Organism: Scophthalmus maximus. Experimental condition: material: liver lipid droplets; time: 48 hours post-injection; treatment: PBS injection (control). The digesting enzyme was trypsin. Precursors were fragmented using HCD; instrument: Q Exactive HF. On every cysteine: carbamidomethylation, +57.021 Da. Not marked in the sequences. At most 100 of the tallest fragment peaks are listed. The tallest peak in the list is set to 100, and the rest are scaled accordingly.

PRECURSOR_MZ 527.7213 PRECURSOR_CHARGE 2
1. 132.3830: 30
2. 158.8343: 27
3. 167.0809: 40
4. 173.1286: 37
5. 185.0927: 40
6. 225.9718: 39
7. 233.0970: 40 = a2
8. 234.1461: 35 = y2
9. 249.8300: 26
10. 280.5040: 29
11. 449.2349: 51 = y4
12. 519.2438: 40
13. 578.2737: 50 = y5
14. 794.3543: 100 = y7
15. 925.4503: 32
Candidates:
1. EMSEESQSK | almost certain
Elemental formula: C40H67N11O20S
Error: -0.4 ppm
Explained intensity: 45%
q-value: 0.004
Termini: one end was not made by the enzyme
Order not fixed by the main ion series: E1-M2, S3-E4, S6-Q7, S8-K9